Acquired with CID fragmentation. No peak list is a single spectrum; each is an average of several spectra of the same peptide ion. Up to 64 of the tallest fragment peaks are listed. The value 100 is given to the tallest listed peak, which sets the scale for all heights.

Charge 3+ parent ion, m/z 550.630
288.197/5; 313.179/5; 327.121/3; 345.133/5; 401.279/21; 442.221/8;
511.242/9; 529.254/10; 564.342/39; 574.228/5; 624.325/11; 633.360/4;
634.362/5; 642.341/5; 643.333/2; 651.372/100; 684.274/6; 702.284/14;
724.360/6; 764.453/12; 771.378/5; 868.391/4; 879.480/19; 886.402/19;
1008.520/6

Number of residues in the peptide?
The peptide has 14 residues.

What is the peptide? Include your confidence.
AIQESLEDISYLLR
How sure: very high

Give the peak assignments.
288.197 [y2] | 313.179 [b3] | 327.121 [int(QES-H2O)] | 345.133 [int(QES)] | 401.279 [y3] | 442.221 [b4] | 511.242 [b5-H2O] | 529.254 [b5] | 564.342 [y4] | 624.325 [b6-H2O] | 633.360 [y5-H2O] | 642.341 [b6] | 643.333 [b6 iso1] | 651.372 [y5] | 724.360 [y12-H2O²⁺] | 764.453 [y6] | 771.378 [b7] | 868.391 [b8-H2O] | 879.480 [y7] | 886.402 [b8] | 1008.520 [y8]

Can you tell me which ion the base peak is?
For m/z 651.372, the assignment is y5: the last 5 residues (SYLLR), charge 1+.